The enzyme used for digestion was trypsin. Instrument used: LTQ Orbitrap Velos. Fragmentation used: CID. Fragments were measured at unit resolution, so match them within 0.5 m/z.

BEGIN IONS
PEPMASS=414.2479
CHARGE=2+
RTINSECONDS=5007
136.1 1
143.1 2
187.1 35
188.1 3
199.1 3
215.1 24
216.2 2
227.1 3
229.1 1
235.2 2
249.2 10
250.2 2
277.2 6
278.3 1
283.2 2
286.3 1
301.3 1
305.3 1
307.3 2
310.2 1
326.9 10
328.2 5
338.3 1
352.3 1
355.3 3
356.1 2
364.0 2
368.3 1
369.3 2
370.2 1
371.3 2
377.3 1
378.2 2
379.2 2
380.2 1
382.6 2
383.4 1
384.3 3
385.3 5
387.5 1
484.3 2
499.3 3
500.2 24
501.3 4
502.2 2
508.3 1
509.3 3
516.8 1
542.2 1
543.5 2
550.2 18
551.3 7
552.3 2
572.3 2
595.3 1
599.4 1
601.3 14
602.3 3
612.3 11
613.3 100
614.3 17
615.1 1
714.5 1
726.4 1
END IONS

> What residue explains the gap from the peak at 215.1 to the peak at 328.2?
Taking the difference yields 113.1, in agreement with leucine or isoleucine (L/I), residue mass 113.1.

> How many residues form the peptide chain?
Length: 7 residues.

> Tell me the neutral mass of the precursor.
826.481 Da, obtained as 2 × (m/z − 1.00728).

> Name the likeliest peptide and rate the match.
1. TLLDSLR[Label:13C(6)15N(4)], probability 0.95

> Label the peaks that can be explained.
y3 = 385.3; y4 = 500.2; y5 = 613.3; y5 2+ = 307.3; b2 = 215.1; b3 = 328.2; a2 = 187.1; y4 isotope = 501.3; y5 isotope = 614.3

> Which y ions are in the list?
y3, y4 and y5.